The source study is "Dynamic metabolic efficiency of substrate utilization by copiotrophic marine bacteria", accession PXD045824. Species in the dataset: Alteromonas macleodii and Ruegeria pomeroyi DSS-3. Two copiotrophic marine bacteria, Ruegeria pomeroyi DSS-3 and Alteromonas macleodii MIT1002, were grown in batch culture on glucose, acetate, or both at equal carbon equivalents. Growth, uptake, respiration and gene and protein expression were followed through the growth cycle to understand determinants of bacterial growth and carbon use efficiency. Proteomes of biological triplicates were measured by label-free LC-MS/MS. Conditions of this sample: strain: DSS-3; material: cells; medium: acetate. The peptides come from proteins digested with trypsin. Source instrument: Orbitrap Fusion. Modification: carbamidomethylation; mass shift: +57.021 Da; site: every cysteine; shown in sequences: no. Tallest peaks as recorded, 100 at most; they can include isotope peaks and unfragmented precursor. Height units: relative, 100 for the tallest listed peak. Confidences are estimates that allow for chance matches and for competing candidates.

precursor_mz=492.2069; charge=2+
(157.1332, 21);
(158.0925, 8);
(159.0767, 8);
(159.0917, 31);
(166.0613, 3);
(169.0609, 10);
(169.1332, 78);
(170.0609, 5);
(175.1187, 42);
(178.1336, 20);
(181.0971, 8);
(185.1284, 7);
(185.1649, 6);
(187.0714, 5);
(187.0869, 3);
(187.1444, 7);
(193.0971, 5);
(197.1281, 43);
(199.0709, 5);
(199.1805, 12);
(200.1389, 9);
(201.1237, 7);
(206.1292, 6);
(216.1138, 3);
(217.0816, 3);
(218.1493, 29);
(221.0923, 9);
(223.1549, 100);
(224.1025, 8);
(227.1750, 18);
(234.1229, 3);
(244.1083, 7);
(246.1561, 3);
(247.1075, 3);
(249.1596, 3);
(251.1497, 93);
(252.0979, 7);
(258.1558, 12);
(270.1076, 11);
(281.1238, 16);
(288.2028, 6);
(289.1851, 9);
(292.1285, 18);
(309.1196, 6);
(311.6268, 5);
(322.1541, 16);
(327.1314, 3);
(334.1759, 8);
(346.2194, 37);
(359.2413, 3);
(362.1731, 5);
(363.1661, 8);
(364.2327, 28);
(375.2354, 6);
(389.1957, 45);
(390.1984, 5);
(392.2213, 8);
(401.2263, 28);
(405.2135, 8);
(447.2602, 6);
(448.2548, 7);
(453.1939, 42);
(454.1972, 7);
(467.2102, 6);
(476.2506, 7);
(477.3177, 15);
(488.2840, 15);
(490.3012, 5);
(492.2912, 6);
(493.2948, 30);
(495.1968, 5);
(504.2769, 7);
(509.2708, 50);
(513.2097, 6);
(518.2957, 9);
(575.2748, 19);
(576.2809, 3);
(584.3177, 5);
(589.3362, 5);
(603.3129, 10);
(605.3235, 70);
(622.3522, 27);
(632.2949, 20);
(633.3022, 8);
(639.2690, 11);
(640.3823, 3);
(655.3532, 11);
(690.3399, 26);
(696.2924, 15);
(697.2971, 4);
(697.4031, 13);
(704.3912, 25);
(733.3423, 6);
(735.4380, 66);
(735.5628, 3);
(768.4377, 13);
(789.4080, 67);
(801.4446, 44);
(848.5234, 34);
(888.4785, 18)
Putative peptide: EGTGWMM[Oxidation]R (prob. 85%); else another sequence or form (prob. 15%)
Formula: C40H62N12O13S2 | Calculated mass: 982.4001 Da | Intensity explained: 20% | Cleavages seen: 6 of 7 | Observed mass: 982.399 Da | Stretches of unproven order: E1-G2
Peak labels: 158.0925 = y1-NH3, 159.0767 = a2, 159.0917 = imm. W, 169.0609 = b2-H2O, 175.1187 = y1, 187.0714 = b2, 258.1558 = y2-CH4SO, 270.1076 = b3-H2O, 311.6268 = y4-NH3++, 322.1541 = y2, 327.1314 = b4-H2O, 389.1957 = y3-CH4SO, 390.1984 = y3-CH4SO isotope, 453.1939 = y3, 454.1972 = y3 isotope, 513.2097 = b5-H2O, 575.2748 = y4-CH4SO, 576.2809 = y4-CH4SO isotope, 632.2949 = y5-CH4SO, 633.3022 = y5-CH4SO isotope, 639.2690 = y4, 696.2924 = y5, 697.2971 = y5 isotope, 733.3423 = y6-CH4SO